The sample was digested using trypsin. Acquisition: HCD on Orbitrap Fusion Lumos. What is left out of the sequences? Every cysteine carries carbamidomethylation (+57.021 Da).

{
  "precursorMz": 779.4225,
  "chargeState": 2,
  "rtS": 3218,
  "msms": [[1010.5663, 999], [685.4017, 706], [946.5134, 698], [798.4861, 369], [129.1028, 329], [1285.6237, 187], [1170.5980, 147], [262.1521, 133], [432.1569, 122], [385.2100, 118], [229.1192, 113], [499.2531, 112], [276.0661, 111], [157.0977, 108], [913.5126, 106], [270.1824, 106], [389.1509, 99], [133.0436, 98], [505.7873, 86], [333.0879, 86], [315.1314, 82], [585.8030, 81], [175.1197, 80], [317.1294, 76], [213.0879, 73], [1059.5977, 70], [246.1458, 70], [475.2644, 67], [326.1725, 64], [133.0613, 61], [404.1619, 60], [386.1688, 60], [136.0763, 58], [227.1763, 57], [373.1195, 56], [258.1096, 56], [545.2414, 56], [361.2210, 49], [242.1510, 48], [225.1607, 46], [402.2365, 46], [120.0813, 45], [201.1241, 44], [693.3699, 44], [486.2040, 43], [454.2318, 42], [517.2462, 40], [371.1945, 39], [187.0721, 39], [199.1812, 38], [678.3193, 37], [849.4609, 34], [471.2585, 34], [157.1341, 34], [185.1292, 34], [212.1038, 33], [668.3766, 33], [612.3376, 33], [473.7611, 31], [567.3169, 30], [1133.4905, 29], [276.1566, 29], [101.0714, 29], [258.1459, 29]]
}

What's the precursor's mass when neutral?
From (m/z − 1.00728) × 2 we get 1556.830 Da.

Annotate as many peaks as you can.
175.1197 y1
693.3699 y6
849.4609 y8
946.5134 y9
473.7611 y9(2+)
1059.5977 y10
185.1292 b2
242.1510 b3
371.1945 b4
499.2531 b5
612.3376 b6
157.1341 a2
471.2585 a5
101.0714 Imm-Q
120.0813 Imm-F

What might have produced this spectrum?
IAGEQLPGVFNVSAR (98%)

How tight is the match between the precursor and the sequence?
The calculated m/z is 779.4228, so the error is -0.4 ppm.

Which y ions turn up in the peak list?
y1, y6, y8, y9 and y10.